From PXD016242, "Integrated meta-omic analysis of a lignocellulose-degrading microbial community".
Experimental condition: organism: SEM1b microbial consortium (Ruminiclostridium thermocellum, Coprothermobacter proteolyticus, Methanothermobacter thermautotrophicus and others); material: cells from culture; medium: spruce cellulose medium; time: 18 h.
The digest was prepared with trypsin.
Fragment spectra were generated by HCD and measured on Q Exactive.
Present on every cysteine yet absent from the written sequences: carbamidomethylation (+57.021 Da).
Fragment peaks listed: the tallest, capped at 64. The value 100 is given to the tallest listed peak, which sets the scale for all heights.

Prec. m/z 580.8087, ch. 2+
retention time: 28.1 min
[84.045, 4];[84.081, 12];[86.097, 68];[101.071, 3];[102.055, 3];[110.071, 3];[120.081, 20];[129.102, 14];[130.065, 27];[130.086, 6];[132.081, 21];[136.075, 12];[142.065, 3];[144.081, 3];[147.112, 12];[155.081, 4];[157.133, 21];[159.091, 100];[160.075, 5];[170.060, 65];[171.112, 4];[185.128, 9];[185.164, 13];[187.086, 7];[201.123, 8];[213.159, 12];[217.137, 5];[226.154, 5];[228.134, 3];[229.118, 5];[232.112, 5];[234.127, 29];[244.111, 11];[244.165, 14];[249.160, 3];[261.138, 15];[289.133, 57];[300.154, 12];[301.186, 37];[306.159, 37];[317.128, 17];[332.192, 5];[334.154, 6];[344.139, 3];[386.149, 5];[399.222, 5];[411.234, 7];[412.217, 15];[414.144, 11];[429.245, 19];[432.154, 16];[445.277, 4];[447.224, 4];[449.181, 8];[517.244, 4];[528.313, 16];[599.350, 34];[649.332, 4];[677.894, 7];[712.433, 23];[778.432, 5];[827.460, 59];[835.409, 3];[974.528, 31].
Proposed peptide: WFDIAVQGPK
Estimated probability: 99%
Molecular formula: C56H81N13O14; Error: +0.2 ppm; Bond coverage: 9 of 9; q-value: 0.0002; Neutral mass: 1159.603 Da
Interpreted peaks:
[84.045, 4] (imm Q-NH3);[84.081, 12] (imm K-NH3);[86.097, 68] (imm L/I);[101.071, 3] (imm Q);[102.055, 3] (none);[110.071, 3] (none);[120.081, 20] (imm F);[129.102, 14] (y1-H2O);[130.065, 27] (none);[130.086, 6] (y1-NH3);[132.081, 21] (none);[136.075, 12] (none);[142.065, 3] (none);[144.081, 3] (none);[147.112, 12] (y1);[155.081, 4] (int. GP);[157.133, 21] (int. IA-CO);[159.091, 100] (imm W);[160.075, 5] (none);[170.060, 65] (none);[171.112, 4] (int. AV);[185.128, 9] (int. IA);[185.164, 13] (none);[187.086, 7] (none);[201.123, 8] (int. DI-CO);[213.159, 12] (none);[217.137, 5] (none);[226.154, 5] (y2-H2O);[228.134, 3] (int. VQ);[229.118, 5] (int. DI);[232.112, 5] (none);[234.127, 29] (none);[244.111, 11] (none);[244.165, 14] (y2);[249.160, 3] (none);[261.138, 15] (none);[289.133, 57] (none);[300.154, 12] (int. DIA);[301.186, 37] (y3);[306.159, 37] (a2);[317.128, 17] (none);[332.192, 5] (none);[334.154, 6] (b2);[344.139, 3] (none);[386.149, 5] (none);[399.222, 5] (int. DIAV);[411.234, 7] (y4-H2O);[412.217, 15] (y4-NH3);[414.144, 11] (none);[429.245, 19] (y4);[432.154, 16] (none);[445.277, 4] (none);[447.224, 4] (int. FDIA);[449.181, 8] (b3);[517.244, 4] (none);[528.313, 16] (y5);[599.350, 34] (y6);[649.332, 4] (none);[677.894, 7] (none);[712.433, 23] (y7);[778.432, 5] (none);[827.460, 59] (y8);[835.409, 3] (none);[974.528, 31] (y9).